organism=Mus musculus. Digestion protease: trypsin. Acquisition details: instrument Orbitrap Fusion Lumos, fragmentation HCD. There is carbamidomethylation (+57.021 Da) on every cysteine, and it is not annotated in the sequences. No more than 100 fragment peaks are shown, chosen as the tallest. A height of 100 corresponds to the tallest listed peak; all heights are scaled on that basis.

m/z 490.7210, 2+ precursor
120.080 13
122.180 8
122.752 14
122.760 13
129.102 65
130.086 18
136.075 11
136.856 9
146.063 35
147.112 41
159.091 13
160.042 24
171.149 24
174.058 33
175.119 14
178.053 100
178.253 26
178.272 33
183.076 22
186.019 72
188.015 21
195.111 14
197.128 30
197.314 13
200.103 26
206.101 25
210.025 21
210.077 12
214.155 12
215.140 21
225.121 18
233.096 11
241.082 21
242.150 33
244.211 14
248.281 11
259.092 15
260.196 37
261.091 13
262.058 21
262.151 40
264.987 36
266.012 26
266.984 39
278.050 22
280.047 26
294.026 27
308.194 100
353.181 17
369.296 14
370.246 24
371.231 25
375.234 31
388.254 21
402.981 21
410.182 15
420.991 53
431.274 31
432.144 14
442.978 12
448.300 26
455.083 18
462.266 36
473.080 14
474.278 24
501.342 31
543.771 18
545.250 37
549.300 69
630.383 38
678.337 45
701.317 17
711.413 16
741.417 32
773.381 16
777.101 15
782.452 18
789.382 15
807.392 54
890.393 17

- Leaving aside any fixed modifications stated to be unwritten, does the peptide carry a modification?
  Yes, this peptide has acetylation on the N-terminus.

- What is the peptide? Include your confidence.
  (+42.01)-MEESSLSR
ID confidence: 99%

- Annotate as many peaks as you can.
  y1 at 175.119; y2 at 262.151; y3 at 375.234; y4 at 462.266; y5 at 549.300; y6 at 678.337; y7 at 807.392; b1 at 174.058; b3 at 432.144; y7-H2O at 789.382; a1 at 146.063